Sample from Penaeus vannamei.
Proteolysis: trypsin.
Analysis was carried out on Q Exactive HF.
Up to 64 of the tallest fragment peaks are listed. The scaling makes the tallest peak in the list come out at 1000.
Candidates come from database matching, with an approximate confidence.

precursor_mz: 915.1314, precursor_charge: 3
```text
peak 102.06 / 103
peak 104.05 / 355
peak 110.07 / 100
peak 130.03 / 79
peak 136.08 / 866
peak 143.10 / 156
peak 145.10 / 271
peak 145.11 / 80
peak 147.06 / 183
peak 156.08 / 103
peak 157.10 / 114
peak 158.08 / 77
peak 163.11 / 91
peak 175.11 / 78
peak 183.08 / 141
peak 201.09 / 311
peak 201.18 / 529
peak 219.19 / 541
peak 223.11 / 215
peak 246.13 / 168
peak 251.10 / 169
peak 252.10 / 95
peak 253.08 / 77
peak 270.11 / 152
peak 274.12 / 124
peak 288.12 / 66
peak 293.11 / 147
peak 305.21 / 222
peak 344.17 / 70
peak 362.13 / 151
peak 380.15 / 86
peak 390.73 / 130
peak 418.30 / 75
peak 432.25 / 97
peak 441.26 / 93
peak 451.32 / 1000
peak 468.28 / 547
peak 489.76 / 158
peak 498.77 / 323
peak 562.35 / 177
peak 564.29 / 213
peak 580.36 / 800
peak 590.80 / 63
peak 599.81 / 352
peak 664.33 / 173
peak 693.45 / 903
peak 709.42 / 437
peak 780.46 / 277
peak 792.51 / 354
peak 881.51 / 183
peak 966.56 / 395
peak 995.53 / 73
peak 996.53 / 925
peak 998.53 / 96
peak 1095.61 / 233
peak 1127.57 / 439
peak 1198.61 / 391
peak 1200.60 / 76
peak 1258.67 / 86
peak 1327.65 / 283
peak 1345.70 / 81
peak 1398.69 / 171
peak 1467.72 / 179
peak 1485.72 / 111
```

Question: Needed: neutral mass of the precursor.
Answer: 2742.372 Da = 3 × (m/z − 1.00728).

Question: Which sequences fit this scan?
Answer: [iTRAQ8plex]-YIQATDMAEASYEC[Propionamide]VLEK[iTRAQ8plex]
Probability correct: 90%
Other contenders: none in contention

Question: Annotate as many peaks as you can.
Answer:
  102.06 Imm-E
  104.05 Imm-M
  136.08 Imm-Y
  183.08 internal AE-H2O
  201.09 internal AE
  223.11 internal SY-CO
  246.13 internal C[Propionamide]V-CO
  251.10 internal SY
  270.11 internal ATD-H2O
  274.12 internal C[Propionamide]V
  288.12 internal ATD
  293.11 internal YE
  362.13 internal SYE-H2O
  380.15 internal SYE
  451.32 y1
  468.28 b1
  562.35 y2-H2O
  580.36 y2
  693.45 y3
  709.42 b3
  780.46 b4
  792.51 y4
  881.51 b5
  966.56 y5
  996.53 b6
  1095.61 y6
  1127.57 b7
  1198.61 b8
  1258.67 y7
  1327.65 b9
  1345.70 y8
  1398.69 b10
  1467.72 b11-H2O
  1485.72 b11

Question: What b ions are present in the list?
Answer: b1, b3, b4, b5, b6, b7, b8, b9, b10 and b11.

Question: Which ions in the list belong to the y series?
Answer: y1, y2, y3, y4, y5, y6, y7 and y8.

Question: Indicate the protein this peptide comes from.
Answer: Cofilin/actin-depolymerizing factor (C7M84_014722, A0A3R7Q305), residues 124 to 141.

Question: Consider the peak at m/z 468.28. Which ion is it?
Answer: Ion b1 is the peak at m/z 468.28: the first residue (Y), charge 1+.